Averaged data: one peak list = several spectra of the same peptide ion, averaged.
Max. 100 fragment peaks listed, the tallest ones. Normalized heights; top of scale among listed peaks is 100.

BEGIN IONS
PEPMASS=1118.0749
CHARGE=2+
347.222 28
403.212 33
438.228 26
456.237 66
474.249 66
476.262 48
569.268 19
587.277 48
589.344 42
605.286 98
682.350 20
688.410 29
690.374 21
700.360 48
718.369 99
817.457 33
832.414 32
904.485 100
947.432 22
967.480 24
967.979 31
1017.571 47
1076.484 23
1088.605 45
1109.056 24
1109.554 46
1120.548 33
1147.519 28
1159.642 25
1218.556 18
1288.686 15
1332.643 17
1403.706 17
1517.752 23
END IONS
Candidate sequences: {"STLTAMINDEAAISEVIETVK": "very strong"}
Chemical formula: C95H163N23O36S
Ions assigned:
m/z 904.485: y8
m/z 718.369: b7
m/z 605.286: b6
m/z 456.237: b5-H2O
m/z 474.249: b5
m/z 476.262: y4
m/z 587.277: b6-H2O
m/z 700.360: b7-H2O
m/z 1017.571: y9
m/z 1109.554: precursor-NH3(2+)
m/z 1088.605: y10
m/z 589.344: y5
m/z 403.212: b4
m/z 817.457: y7
m/z 832.414: b8
m/z 967.979: y18(2+) iso1
m/z 688.410: y6
m/z 347.222: y3
m/z 1147.519: b11
m/z 1159.642: y11
m/z 1109.056: precursor-H2O(2+)
m/z 967.480: y18(2+)
m/z 1076.484: b10
m/z 1517.752: y14
m/z 947.432: b9
m/z 690.374: a7
m/z 1218.556: b12
m/z 1403.706: y13
m/z 1288.686: y12

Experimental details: The sample analysed here came from Zea mays. Spectra were acquired by CID fragmentation.